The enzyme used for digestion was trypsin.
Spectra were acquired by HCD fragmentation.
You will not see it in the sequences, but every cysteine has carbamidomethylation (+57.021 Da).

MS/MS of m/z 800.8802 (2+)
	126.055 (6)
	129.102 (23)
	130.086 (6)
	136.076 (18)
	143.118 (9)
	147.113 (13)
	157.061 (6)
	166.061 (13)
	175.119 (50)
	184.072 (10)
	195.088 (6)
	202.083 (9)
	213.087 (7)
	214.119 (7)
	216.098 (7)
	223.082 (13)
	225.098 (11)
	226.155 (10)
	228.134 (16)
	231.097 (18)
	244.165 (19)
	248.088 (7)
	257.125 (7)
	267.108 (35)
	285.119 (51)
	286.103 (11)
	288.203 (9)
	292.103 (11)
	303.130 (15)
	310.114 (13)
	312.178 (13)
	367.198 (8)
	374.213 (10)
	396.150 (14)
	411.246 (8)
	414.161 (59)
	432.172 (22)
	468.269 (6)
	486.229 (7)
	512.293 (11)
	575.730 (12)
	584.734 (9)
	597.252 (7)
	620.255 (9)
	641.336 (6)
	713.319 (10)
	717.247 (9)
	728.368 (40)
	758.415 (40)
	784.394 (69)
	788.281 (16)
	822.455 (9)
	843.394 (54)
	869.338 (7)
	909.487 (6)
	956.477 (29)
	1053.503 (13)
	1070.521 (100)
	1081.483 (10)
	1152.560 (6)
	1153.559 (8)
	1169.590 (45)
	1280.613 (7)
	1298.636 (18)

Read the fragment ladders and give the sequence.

Precursor m/z 800.8802 at 2+ works out to 1599.746 Da neutral mass.

Here is the y series, read from the C-terminus and starting from water plus a proton (19.018):
y1 175.119: +156.101 = R
y2 312.178: +137.059 = H
y3 411.246: +99.068 = V
y4 512.293: +101.047 = T
y5 641.336: +129.043 = E
y6 728.368: +87.032 = S
y7 843.394: +115.026 = D
y8 956.477: +113.083 = L/I
y9 1070.521: +114.044 = N
y10 1169.590: +99.069 = V
y11 1298.636: +129.046 = E
Going from the last y ion to the whole peptide (MH+): 302.12 = an unassigned stretch

b-ion series, N-terminus onward, starting at 1.007 (a proton):
b2 202.083: +201.076 = a gap (could be N + S, in either order)
b3 303.130: +101.047 = T
b4 432.172: +129.042 = E

These singly charged ions give only part of the sequence: (201.076 Da)TEVNLDSETVHR. L stands for leucine or isoleucine, which have the same mass.

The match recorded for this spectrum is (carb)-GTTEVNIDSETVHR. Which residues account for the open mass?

(carb)-GT accounts for the 201.076 gap (calc. 201.075).
Calculated mass 1599.749 Da; observed 1599.746 Da.

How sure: 99%
Peak annotations: 175.119 [y1]; 184.072 [b2-H2O]; 202.083 [b2]; 213.087 [int. TE-H2O]; 214.119 [int. VN]; 228.134 [int. NI]; 231.097 [int. TE]; 285.119 [b3-H2O]; 303.130 [b3]; 312.178 [y2]; 411.246 [y3]; 414.161 [b4-H2O]; 432.172 [b4]; 512.293 [y4]; 641.336 [y5]; 728.368 [y6]; 843.394 [y7]; 956.477 [y8]; 1053.503 [y9-NH3]; 1070.521 [y9]; 1152.560 [y10-NH3]; 1153.559 [y10-NH3+i]; 1169.590 [y10]; 1280.613 [y11-H2O]; 1298.636 [y11]